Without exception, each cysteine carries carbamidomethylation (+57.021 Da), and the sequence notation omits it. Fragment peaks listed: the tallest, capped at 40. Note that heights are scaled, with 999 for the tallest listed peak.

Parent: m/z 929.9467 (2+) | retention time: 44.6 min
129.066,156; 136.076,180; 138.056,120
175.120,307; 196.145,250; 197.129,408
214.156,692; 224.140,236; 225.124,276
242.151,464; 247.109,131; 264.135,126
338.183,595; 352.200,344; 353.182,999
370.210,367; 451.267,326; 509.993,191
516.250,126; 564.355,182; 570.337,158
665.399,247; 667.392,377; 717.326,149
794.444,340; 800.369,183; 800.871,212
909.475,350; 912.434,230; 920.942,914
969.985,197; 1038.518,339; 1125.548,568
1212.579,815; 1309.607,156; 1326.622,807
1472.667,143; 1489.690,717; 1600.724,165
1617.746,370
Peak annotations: Imm-Y 136.076, y1 175.120, a2 214.156, b2-18 224.140, b2-17 225.124, b2 242.151, y2 338.183, b3-18 352.200, b3-17 353.182, b3 370.210, y3 451.267, b4-17 516.250, y4 564.355, y5 665.399, b6-17 717.326, y6 794.444, y13-18(2+) 800.369, y13-17(2+) 800.871, y7 909.475, parent-18(2+) 920.942, y8 1038.518, y9 1125.548, y10 1212.579, y11-17 1309.607, y11 1326.622, y12-17 1472.667, y12 1489.690, y13-17 1600.724, y13 1617.746
Suggested sequence: QIQYNSSEDETLIYR
Probability correct: 99%
PTMs: none | Precursor error: +2.4 ppm | Intensity explained: 83% | Protein: Leucine-rich repeat and fibronectin type-III domain-containing protein 4 (LRFN4, Q6PJG9) | Species: Homo sapiens | Precursor neutral mass: 1857.879 Da

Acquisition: Species of origin: Homo sapiens. Fragmented by HCD.